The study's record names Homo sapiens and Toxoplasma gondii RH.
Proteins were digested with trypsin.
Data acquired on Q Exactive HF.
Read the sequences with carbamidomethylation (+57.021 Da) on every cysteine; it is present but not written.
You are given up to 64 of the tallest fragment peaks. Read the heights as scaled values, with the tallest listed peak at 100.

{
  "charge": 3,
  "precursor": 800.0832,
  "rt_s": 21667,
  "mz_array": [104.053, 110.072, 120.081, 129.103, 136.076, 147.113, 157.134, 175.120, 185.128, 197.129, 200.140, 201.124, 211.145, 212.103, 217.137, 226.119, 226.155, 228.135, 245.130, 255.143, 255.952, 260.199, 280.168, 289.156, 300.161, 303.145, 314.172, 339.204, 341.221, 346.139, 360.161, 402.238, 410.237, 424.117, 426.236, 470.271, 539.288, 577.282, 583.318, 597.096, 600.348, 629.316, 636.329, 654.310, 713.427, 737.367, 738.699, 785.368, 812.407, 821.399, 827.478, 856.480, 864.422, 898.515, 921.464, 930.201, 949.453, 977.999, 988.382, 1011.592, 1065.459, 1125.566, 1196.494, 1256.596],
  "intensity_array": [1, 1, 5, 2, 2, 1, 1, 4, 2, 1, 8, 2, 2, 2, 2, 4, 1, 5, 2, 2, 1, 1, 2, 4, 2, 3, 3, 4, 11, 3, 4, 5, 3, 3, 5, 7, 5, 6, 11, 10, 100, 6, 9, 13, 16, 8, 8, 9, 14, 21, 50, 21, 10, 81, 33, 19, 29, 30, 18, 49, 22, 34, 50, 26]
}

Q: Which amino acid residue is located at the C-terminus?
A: Arginine, written R.

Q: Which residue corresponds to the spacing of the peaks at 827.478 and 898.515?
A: The peaks are 71.037 apart, matching alanine (A) with residue mass 71.037.

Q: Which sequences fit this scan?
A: NLLMDPQIAEMMLANIPSLQR
How sure: 0.99

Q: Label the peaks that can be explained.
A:
104.053	M immonium
157.134	internal IA-CO
175.120	y1
185.128	internal IA
200.140	a2
201.124	internal SL
211.145	internal IP
226.119	internal PQ
228.135	b2
314.172	internal IAE
339.204	internal PQI
341.221	b3
360.161	internal LMD
426.236	internal PSLQ
539.288	internal PQIAE
583.318	y5-NH3
600.348	y5
713.427	y6
812.407	b7
827.478	y7
898.515	y8
1011.592	y9
1125.566	b10
1256.596	b11

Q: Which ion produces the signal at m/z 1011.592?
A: Peak at m/z 1011.592, assigned y9: the last 9 residues (LANIPSLQR), charge 1+.

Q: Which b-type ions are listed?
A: b2, b3, b7, b10 and b11.